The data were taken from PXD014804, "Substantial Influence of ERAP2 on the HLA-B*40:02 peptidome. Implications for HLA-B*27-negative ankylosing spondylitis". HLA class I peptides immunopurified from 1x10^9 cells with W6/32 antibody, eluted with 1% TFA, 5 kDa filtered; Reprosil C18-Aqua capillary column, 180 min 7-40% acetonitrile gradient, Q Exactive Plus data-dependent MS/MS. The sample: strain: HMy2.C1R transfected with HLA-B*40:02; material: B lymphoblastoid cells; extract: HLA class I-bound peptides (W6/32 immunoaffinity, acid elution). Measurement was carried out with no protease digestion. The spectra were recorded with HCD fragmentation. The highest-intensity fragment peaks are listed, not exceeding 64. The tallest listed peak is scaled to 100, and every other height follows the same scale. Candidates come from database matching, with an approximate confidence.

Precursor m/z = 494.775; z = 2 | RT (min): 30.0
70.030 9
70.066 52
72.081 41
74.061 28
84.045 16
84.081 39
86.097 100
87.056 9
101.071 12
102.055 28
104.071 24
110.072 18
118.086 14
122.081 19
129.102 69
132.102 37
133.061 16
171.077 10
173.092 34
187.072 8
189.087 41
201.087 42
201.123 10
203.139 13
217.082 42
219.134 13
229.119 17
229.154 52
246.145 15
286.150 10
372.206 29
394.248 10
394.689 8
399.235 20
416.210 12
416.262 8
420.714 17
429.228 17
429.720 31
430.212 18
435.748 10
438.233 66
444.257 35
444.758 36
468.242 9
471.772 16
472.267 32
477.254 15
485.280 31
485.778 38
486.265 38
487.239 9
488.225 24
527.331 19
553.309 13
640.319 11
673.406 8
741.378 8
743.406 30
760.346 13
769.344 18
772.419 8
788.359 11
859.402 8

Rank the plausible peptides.
RELKTDNL (0.95)

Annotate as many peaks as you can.
L/I immonium 86.097
K-NH3 immonium 84.081
prec-NH3^2+ 486.265
y1 132.102
b6 743.406
b6^2+ 372.206
E immonium 102.055
T immonium 74.061
b3 399.235
b4 527.331
b7-NH3^2+ 420.714
y2-NH3 229.119
b7^2+ 429.228
E-H2O immonium 84.045
y2 246.145
b2 286.150
N immonium 87.056